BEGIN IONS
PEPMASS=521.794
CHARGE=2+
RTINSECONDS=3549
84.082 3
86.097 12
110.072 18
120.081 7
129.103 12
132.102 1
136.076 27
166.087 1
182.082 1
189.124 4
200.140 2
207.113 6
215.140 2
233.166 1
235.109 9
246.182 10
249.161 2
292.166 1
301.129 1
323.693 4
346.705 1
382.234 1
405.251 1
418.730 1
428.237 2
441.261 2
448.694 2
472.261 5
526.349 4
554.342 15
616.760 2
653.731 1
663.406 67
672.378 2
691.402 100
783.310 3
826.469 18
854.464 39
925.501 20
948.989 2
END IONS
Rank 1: GRLNLHYAV, 0.50 or NAVRLHYGL, 0.45
The fragments do not clearly separate these candidates.
Neutral mass: 1041.573 Da
Identified fragments under the best match: 86.10 = L/I immonium; 110.07 = H immonium; 136.08 = Y immonium; 189.12 = y2; 207.11 = internal YA-28; 235.11 = internal YA; 301.13 = internal HY; 418.73 = b7-18^2; 441.26 = b4; 526.35 = a5; 554.34 = b5; 663.41 = a6; 691.40 = b6; 826.47 = a7; 854.46 = b7; 925.50 = b8

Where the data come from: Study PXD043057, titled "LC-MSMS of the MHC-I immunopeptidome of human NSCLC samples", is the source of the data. Organism of origin: Homo sapiens. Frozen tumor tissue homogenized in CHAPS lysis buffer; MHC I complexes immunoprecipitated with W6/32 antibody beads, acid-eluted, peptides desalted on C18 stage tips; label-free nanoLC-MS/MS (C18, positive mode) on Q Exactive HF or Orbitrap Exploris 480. Sample conditions: material: lung tumor tissue; clinical group: non-small cell lung carcinoma; extract: MHC class I immunoprecipitation (W6/32), eluted peptides. The analysis was done without digesting the sample with a protease.